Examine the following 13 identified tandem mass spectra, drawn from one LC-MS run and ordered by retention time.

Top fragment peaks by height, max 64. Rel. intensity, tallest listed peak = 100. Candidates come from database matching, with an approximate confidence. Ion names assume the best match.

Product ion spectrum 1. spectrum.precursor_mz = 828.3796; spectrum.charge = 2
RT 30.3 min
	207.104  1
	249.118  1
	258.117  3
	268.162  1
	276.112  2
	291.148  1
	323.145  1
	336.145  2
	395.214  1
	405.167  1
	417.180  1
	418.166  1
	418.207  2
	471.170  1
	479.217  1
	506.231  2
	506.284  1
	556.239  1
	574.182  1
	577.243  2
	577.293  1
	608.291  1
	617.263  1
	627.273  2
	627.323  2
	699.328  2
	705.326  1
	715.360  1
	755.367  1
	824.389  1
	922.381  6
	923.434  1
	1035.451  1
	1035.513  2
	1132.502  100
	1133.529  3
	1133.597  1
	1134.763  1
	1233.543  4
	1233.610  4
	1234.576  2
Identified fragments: 506.231 y4, 705.326 y6 +QA, 922.381 y8 +GC[+57.0215], 1035.451 y9 +L, 1132.502 y10 +P, 1233.543 y11 +T, 617.263 y11++, 276.112 b3 +STS, 417.180 y3-H2O, 418.166 y3-NH3, 608.291 y11-H2O++, 405.167 b4-H2O, 249.118 internal FT, 268.162 internal PLG, 336.145 internal TSF, 556.239 internal PLGC[+57.0215]Q, 627.273 internal PLGC[+57.0215]QA
Assignment: STSFTPLGC[+57.0215]QAAQC[+57.0215]K
Confidence: 0.99
Error: +0.2 ppm
Explained intensity: 77%
Cleavages seen: 7 of 14
Neutral mass: 1654.745 Da
Order not shown by the fragments: S1-S3, G8-C9, Q10-A11, A12-K15

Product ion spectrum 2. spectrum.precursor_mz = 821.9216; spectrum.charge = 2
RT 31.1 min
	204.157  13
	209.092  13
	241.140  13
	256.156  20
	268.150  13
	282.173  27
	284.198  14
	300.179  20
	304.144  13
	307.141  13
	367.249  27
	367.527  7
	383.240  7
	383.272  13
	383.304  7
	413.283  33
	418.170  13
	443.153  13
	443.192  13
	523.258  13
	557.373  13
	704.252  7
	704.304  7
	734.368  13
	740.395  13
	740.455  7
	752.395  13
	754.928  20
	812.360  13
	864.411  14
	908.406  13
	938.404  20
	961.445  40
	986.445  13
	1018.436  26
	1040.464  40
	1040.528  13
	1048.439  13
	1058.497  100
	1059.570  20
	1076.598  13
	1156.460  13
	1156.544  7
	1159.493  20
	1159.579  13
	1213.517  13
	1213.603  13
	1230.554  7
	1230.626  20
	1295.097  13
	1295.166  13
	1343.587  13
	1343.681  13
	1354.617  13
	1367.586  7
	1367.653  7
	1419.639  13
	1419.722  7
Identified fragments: 307.141 y2 +C[+57.0215]K, 864.411 y8, 961.445 y9 +P, 1058.497 y10 +P, 1159.579 y11 +T, 1230.554 y12 +A, 1343.681 y13 +L, 413.283 b4, 1040.464 y10-H2O, 1213.517 y12-NH3, 282.173 b3-H2O, 284.198 internal VLA, 383.272 internal VVLA
Assignment: TVVLATPPGQDGSIC[+57.0215]K
Confidence: 0.90
Error: -6.7 ppm
Explained intensity: 36%
Cleavages seen: 7 of 15
Neutral mass: 1641.829 Da
Order not shown by the fragments: T1-V3, G9-I14, C15-K16

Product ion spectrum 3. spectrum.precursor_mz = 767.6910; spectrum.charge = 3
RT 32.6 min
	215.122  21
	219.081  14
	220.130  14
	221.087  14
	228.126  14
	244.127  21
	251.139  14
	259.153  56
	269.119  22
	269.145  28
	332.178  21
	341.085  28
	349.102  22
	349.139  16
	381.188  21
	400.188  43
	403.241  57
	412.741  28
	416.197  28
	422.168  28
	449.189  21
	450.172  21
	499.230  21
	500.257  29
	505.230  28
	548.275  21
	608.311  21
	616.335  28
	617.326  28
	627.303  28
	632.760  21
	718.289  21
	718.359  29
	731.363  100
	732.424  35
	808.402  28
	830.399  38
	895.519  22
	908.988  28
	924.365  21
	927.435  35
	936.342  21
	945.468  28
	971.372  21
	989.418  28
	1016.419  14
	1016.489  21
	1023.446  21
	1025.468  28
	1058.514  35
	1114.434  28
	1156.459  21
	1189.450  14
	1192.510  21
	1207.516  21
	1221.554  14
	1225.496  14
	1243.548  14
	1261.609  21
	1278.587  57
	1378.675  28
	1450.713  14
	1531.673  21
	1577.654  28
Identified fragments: 332.178 y3 +ANK, 403.241 y4 +A, 616.335 y6 +VN, 731.363 y7 +D, 830.399 y8 +V, 1058.514 y10 +NN, 1221.554 y11 +Y, 1278.587 y12 +G, 505.230 b6, 924.365 b10, 1023.446 b11 +V, 1243.548 b13 +GY, 244.127 y2-NH3, 500.257 y5-NH3, 927.435 y9-NH3, 1261.609 y12-NH3, 269.119 b4-H2O, 1225.496 b13-H2O
Assignment: AGGTAFSNM[+15.9949]AVGYNNVDVNAANK
Confidence: 0.90
Error: +0.9 ppm
Explained intensity: 34%
Cleavages seen: 10 of 22
Neutral mass: 2300.051 Da
Order not shown by the fragments: A1-F6, S7-A10, V18-N19, A21-K23

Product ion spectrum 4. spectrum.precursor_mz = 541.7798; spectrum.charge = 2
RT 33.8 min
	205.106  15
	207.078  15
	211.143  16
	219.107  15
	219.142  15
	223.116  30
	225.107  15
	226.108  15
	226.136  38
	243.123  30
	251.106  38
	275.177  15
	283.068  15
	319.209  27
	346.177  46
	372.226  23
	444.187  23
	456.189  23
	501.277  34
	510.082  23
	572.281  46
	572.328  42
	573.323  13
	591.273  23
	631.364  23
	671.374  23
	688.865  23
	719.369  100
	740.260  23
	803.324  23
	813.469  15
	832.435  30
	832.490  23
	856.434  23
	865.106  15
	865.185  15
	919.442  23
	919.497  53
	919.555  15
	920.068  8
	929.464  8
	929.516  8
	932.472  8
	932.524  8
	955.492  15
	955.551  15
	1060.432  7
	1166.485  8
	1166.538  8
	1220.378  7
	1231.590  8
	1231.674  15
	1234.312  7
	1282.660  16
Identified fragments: 275.177 y2 +QK, 372.226 y3 +P, 501.277 y4 +E, 572.281 y5 +A, 719.369 y6 +F, 832.435 y7 +L, 919.497 y8 +S, 251.106 b2 +YS, 346.177 b3-H2O, 919.442 b8-NH3, 223.116 a2
Assignment: YSLFAEPQK
Confidence: 0.99
Error: +0.6 ppm
Explained intensity: 38%
Cleavages seen: 7 of 8
Neutral mass: 1081.545 Da
Order not shown by the fragments: Q8-K9

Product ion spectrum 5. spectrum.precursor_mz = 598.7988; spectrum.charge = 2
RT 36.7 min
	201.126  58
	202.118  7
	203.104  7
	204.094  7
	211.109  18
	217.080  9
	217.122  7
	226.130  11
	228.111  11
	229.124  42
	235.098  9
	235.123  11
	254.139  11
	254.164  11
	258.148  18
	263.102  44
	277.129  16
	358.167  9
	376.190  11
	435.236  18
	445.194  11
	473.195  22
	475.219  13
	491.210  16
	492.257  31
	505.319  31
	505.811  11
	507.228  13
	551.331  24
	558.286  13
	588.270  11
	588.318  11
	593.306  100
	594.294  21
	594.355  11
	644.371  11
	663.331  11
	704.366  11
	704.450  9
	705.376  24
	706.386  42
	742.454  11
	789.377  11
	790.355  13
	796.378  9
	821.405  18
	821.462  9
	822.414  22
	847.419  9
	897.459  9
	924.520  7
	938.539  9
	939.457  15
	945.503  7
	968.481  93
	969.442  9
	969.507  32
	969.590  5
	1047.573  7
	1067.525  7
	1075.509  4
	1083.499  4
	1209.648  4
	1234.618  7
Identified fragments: 435.236 y3 +PYR, 492.257 y4 +G, 593.306 y5 +T, 706.386 y6 +I, 821.405 y7 +D, 968.481 y8 +F, 1067.525 y9 +V, 229.124 b2 +EV, 376.190 b3 +F, 491.210 b4 +D, 475.219 y4-NH3, 211.109 b2-H2O, 358.167 b3-H2O, 473.195 b4-H2O, 201.126 a2, 263.102 internal FD
Assignment: EVFDITGPYR
Confidence: 0.99
Error: -3.6 ppm
Explained intensity: 49%
Cleavages seen: 7 of 9
Neutral mass: 1195.583 Da
Order not shown by the fragments: P8-R10

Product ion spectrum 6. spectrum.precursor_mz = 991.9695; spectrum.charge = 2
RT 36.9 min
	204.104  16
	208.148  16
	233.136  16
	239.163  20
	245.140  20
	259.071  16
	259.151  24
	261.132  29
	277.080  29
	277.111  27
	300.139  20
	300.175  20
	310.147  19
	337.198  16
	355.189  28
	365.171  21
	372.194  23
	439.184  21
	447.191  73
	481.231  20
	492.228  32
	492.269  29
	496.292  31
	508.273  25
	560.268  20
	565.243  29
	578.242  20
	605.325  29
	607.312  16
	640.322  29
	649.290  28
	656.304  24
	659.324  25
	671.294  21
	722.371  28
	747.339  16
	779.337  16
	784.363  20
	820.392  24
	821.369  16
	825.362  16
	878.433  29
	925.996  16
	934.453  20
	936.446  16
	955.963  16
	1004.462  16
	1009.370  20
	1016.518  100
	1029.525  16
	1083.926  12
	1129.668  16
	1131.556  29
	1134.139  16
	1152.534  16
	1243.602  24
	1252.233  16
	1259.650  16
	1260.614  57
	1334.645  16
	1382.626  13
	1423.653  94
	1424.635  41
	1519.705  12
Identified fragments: 492.228 y4, 605.325 y5 +I, 820.392 y7 +TN, 1016.518 y9 +PV, 1131.556 y10 +D, 1260.614 y11 +E, 1423.653 y12 +Y, 447.191 b4, 560.268 b5 +I, 1243.602 y11-NH3, 1519.705 y13-NH3, 640.322 internal PVTNID, 1424.635 y12 iso1
Assignment: GIEM[+15.9949]IYEDPVTNIDTEK
Confidence: 0.99
Error: +2.7 ppm
Explained intensity: 35%
Cleavages seen: 8 of 16
Neutral mass: 1981.924 Da
Order not shown by the fragments: G1-M4, P9-V10, T11-N12, D14-K17

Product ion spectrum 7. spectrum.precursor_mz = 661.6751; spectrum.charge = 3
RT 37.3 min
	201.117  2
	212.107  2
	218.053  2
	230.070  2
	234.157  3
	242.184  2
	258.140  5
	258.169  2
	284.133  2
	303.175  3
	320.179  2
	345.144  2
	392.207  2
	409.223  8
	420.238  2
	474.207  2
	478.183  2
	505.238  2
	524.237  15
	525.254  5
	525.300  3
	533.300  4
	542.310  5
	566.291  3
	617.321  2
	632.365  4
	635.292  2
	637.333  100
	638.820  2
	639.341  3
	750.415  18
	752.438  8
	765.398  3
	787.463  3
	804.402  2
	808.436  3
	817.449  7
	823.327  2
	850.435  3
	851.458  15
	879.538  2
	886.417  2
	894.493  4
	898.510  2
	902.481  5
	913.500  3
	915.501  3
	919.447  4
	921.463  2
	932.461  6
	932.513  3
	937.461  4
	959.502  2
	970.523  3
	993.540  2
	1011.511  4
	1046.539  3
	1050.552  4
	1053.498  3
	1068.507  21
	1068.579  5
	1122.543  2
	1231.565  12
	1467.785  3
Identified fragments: 409.223 y3 +YAR, 524.237 y4 +D, 637.333 y5 +I, 750.415 y6 +L, 851.458 y7 +T, 1011.511 y8 +C[+57.0215], 1068.507 y9 +G, 1231.565 y10 +Y, 242.184 b2 +LK, 542.310 b5 +ADN, 639.341 b6 +P, 320.179 b6++, 752.438 b7 +L, 915.501 b8 +Y, 617.321 b11++ +GC[+57.0215]T, 392.207 y3-NH3, 525.254 b5-NH3, 212.107 internal NP
Assignment: LKADNPLYGC[+57.0215]TLIDYAR
Confidence: 0.99
Error: +5.2 ppm
Explained intensity: 62%
Cleavages seen: 11 of 16
Neutral mass: 1982.003 Da
Order not shown by the fragments: L1-K2, A3-N5, Y15-R17

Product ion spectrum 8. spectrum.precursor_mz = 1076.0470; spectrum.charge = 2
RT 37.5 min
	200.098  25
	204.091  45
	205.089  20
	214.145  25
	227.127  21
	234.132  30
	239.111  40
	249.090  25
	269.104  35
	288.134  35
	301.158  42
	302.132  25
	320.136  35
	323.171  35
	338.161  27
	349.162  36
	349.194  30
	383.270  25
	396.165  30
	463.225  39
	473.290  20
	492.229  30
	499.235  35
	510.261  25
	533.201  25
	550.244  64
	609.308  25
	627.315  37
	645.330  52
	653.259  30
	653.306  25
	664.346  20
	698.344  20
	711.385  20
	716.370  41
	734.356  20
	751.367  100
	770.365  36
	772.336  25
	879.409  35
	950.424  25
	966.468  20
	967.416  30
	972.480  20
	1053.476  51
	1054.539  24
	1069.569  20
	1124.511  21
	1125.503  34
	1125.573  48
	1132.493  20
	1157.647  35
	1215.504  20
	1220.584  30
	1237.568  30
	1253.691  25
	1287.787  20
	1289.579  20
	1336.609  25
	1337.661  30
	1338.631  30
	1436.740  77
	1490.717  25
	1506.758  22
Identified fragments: 349.162 y3 +DSK, 463.225 y4 +N, 550.244 y5 +S, 879.409 y8 +ESL, 966.468 y9 +S, 1053.476 y10 +S, 1124.511 y11 +A, 1237.568 y12 +L, 1336.609 y13 +V, 1506.758 y15 +AV, 301.158 b3 +TAQ, 645.330 b7, 716.370 b8 +A, 533.201 y5-NH3, 1220.584 y12-NH3, 627.315 b7-H2O, 698.344 b8-H2O, 383.270 internal AVVL
Assignment: TAQASSVAVVLASSESLSNDSK
Confidence: 0.99
Error: +4.3 ppm
Explained intensity: 30%
Cleavages seen: 12 of 21
Neutral mass: 2150.079 Da
Order not shown by the fragments: T1-Q3, A4-V7, E15-L17, D20-K22

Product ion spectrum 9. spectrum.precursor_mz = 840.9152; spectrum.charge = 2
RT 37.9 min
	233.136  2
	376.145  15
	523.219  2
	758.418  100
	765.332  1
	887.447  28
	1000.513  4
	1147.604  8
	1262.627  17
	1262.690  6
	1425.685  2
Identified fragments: 758.418 y7, 887.447 y8 +E, 1000.513 y9 +L, 1147.604 y10 +F, 1262.627 y11 +D, 1425.685 y12 +Y, 376.145 internal PYD, 523.219 internal PYDF, 765.332 internal PYDFLE
Assignment: GTPYDFLEPQTIGSR
Confidence: 0.90
Error: +0.2 ppm
Explained intensity: 96%
Cleavages seen: 6 of 14
Neutral mass: 1679.816 Da
Order not shown by the fragments: G1-P3, P9-R15

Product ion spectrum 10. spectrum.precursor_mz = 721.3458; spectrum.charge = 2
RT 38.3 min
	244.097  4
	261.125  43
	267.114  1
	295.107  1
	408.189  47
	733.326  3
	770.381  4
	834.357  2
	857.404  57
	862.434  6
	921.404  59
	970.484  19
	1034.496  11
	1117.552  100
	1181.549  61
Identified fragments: 733.326 y5, 834.357 y6 +T, 921.404 y7 +S, 1034.496 y8 +L, 1181.549 y9 +F, 261.125 b2 +IM[+15.9949], 408.189 b3 +F, 770.381 y6-CH4SO, 857.404 y7-CH4SO, 970.484 y8-CH4SO, 1117.552 y9-CH4SO, 267.114 internal M[+15.9949]F-CO, 295.107 internal M[+15.9949]F
Assignment: IM[+15.9949]FLSTFYTM[+15.9949]R
Confidence: 0.99
Error: -0.8 ppm
Explained intensity: 98%
Cleavages seen: 5 of 10
Neutral mass: 1440.677 Da
Order not shown by the fragments: I1-M2, F7-R11

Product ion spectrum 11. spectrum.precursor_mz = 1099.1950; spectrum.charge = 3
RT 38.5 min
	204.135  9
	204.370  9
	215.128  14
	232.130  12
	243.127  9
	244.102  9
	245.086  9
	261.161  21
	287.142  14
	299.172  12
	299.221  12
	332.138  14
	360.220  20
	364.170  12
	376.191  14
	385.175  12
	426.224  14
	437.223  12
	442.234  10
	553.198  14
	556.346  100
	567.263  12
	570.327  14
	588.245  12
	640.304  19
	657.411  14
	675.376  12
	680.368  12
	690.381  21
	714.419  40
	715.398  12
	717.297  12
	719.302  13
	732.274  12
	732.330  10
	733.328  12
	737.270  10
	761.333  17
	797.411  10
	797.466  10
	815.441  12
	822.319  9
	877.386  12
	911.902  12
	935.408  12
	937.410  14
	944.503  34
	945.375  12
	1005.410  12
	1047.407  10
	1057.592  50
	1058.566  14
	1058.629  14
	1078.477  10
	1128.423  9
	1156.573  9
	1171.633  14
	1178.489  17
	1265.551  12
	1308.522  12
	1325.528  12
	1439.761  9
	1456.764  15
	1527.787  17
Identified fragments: 204.135 y2 +GK, 261.161 y3 +G, 360.220 y4 +V, 556.346 y6 +PV, 657.411 y7 +T, 714.419 y8 +G, 815.441 y9 +T, 944.503 y10 +E, 1057.592 y11 +L, 1456.764 y15, 1527.787 y16 +A, 935.408 b9, 1178.489 b12 +EGG, 1325.528 b13 +F, 797.466 y9-H2O, 1439.761 y15-NH3, 732.274 b7-NH3, 1047.407 b10-NH3, 1308.522 b13-NH3, 299.172 internal ANI
Assignment: QAYNGNTDAEGGFESGAVATANILETGTPVVGGK
Confidence: 0.90
Error: -0.3 ppm
Explained intensity: 45%
Cleavages seen: 14 of 33
Neutral mass: 3294.563 Da
Order not shown by the fragments: Q1-A9, E10-G12, E14-V18, T20-I23, P29-V30, G33-K34

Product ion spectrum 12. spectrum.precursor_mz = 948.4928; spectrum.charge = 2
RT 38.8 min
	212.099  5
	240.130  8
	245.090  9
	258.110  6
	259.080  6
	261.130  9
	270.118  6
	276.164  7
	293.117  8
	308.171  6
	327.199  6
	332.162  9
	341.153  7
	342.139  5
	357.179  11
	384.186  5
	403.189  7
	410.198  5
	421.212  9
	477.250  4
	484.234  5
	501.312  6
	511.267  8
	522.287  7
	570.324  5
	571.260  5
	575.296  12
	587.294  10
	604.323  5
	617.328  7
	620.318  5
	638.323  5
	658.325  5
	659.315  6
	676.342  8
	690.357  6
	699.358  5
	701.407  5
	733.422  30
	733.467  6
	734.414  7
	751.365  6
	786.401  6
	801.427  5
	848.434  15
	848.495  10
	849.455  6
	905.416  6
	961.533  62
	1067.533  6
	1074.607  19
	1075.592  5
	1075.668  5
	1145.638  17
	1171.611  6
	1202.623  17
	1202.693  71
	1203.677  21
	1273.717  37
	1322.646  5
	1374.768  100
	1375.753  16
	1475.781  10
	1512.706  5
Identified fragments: 276.164 y2 +TR, 733.422 y7, 848.434 y8 +D, 961.533 y9 +I, 1074.607 y10 +I, 1145.638 y11 +A, 1202.693 y12 +G, 1273.717 y13 +A, 1374.768 y14 +T, 1475.781 y15 +T, 421.212 b4, 751.365 b8, 403.189 b4-H2O, 676.342 b7-H2O, 734.414 y7 iso1, 1075.592 y10 iso1, 1203.677 y12 iso1, 1375.753 y14 iso1
Assignment: SSVFTTAGAIIDSGTVITR
Confidence: 0.90
Error: -15.3 ppm
Explained intensity: 59%
Cleavages seen: 10 of 18
Neutral mass: 1894.971 Da
Order not shown by the fragments: S1-F4, S13-I17, T18-R19

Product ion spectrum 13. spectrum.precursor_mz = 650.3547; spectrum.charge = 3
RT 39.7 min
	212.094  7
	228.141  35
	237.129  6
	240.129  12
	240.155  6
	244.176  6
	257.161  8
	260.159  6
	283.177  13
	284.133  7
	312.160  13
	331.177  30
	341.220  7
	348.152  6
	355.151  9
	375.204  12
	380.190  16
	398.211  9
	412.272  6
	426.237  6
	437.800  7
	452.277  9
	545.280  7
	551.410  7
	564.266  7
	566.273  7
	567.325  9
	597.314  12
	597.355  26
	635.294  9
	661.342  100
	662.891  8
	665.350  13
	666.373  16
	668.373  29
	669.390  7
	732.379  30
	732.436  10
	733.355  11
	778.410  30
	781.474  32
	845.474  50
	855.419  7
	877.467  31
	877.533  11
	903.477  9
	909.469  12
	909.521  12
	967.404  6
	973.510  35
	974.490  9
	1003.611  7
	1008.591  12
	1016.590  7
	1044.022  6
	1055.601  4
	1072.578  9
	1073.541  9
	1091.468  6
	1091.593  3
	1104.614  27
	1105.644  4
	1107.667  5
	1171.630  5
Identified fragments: 564.266 y4, 661.342 y5 +P, 331.177 y5++, 732.379 y6 +A, 845.474 y7 +L, 973.510 y8 +Q, 1072.578 y9 +V, 1171.630 y10 +V, 665.350 b8, 778.410 b9 +L, 877.467 b10 +V, 1104.614 b12 +VQ, 668.373 y6-CH4SO, 1008.591 y9-CH4SO, 1107.667 y10-CH4SO, 669.390 y12-H2O++, 909.521 y17-NH3++, 312.160 internal PVD, 341.220 internal VQL
Assignment: GGPVDPAALVVQLAPM[+15.9949]EIR
Confidence: 0.90
Error: -1.5 ppm
Explained intensity: 50%
Cleavages seen: 8 of 18
Neutral mass: 1948.042 Da
Order not shown by the fragments: G1-A8, M16-R19

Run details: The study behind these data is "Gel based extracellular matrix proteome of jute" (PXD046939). The biological source of the sample is Corchorus olitorius. Experimental condition: strain: O-4; material: seedling. Proteolysis was carried out with trypsin. Instrument: TripleTOF 6600.